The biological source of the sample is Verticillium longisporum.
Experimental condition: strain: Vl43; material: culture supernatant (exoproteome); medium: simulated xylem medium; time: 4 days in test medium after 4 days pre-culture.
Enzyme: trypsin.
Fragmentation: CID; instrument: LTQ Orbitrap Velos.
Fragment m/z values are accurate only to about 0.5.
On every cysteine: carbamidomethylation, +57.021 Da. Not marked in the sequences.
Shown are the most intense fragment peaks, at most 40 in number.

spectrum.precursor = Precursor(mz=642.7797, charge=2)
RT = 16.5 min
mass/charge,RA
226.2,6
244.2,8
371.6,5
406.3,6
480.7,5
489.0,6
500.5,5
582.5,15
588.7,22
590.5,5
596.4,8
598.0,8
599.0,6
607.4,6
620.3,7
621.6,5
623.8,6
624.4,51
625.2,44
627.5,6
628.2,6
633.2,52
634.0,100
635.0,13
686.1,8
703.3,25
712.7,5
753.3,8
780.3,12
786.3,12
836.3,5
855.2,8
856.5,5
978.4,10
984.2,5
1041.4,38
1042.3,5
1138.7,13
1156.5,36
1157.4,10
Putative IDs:
1. KN[Deamidated]GESADGFACK [0.99]
PTMs: deamidation on N2
Formula: C52H81N15O21S
Calculated mass: 1283.5452 Da
Explained intensity: 47%
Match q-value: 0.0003
Observed mass: 1283.545 Da
Residues the ladder does not order: G3-E4, S5-D7, G8-A10
Fragment annotation:
- 582.5: y5+
- 855.2: y8+
- 1041.4: y10+
- 1156.5: y11+
- 244.2: b2+
- 703.3: b7+
- 978.4: b10+
- 1138.7: b11+
- 226.2: b2-H2O+
- 686.1: b7-NH3+
- 634.0: precursor-H2O++
- 1042.3: y10+ isotope
- 1157.4: y11+ isotope